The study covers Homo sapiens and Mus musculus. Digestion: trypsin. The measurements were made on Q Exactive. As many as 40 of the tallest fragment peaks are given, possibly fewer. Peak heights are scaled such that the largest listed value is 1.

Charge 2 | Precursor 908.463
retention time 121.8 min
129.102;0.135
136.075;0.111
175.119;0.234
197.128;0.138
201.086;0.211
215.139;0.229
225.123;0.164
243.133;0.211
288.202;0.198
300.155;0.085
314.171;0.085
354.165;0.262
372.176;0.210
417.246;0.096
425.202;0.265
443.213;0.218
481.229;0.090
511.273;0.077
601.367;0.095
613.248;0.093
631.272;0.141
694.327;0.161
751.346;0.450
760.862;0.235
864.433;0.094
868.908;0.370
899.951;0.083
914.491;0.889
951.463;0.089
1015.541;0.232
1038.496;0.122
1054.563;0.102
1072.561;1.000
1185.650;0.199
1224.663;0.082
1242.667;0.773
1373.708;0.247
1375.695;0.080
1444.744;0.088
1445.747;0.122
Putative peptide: ELEAMGLGTPSEAIEIR (0.99)
Formula: C77H130N20O28S; Explained intensity: 72%; Backbone bonds with an ion: 12 of 16; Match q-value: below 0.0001; Species: Homo sapiens; Precursor neutral mass: 1814.911 Da
Labelled peaks:
- y1, 175.119
- y2, 288.202
- y3, 417.246
- y5, 601.367
- y8, 914.491
- y9, 1015.541
- y10, 1072.561
- y11, 1185.650
- y12, 1242.667
- y13, 1373.708
- y14, 1444.744
- b2, 243.133
- b3, 372.176
- b4, 443.213
- b6, 631.272
- y12-H2O, 1224.663
- b2-H2O, 225.123
- b3-H2O, 354.165
- b4-H2O, 425.202
- a2, 215.139
- parent-NH3 2+, 899.951
- internal EA, 201.086
- internal LEA, 314.171
- y14 isotope, 1445.747